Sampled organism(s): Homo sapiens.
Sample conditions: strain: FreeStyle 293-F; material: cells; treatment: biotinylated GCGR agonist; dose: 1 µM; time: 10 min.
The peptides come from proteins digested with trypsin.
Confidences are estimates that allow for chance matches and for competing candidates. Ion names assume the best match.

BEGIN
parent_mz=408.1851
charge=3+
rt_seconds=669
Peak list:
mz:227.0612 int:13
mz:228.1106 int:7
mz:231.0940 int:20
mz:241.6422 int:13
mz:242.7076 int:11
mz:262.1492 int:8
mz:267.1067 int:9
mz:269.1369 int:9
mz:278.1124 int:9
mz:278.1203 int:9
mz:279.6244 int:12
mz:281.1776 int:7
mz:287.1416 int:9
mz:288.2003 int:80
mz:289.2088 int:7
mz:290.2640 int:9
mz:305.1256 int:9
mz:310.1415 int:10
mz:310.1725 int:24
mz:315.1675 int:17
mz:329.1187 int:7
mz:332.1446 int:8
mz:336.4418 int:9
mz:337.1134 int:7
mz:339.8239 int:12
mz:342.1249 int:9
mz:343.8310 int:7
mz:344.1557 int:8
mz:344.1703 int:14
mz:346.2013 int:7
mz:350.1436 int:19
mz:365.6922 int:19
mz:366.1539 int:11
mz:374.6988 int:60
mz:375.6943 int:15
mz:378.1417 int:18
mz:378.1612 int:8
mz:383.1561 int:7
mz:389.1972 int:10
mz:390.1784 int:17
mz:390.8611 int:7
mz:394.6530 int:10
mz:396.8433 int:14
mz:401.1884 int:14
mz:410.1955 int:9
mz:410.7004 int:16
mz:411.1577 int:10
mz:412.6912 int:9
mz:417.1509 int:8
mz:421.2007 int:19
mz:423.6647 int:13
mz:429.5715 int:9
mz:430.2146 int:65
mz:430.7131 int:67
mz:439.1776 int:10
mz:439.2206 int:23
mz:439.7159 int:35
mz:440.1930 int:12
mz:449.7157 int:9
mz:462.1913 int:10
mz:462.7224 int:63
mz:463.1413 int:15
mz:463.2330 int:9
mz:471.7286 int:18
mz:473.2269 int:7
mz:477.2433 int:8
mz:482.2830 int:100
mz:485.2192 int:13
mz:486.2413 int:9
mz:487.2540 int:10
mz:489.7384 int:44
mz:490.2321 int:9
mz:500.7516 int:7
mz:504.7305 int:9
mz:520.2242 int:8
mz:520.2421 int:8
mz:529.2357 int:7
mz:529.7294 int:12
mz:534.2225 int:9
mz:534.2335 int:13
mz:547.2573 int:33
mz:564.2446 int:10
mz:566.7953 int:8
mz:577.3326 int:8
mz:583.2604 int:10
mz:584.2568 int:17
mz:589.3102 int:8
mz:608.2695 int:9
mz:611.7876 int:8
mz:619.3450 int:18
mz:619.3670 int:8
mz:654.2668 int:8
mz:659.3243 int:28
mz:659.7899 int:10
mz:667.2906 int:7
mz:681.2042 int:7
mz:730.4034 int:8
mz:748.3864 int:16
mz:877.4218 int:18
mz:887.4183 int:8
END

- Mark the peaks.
  y3 = 482.2830 | y2 = 288.2003 | y6-H2O(2+)+i = 430.7131 | y6-H2O(2+) = 430.2146 | y5(2+) = 374.6988 | y7(2+) = 489.7384 | y8(2+) = 547.2573 | y4(2+) = 310.1725 | y6(2+) = 439.2206 | y5-H2O(2+) = 365.6922 | y4 = 619.3450 | y6 = 877.4218 | y5 = 748.3864 | y3(2+) = 241.6422

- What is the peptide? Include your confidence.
  EDTEEHH[+57.0215]LR
Confidence: 90%

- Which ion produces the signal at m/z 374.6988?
  For m/z 374.6988, the assignment is y5(2+): the last 5 residues (EHHLR), charge 2+.

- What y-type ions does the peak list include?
  y2, y3, y4, y5, y6, y7 and y8.

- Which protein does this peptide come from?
  Heterogeneous nuclear ribonucleoprotein A1 (HNRNPA1, P09651), residues 114 to 122; number of other genes with the same peptide: 3.

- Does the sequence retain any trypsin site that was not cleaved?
  No.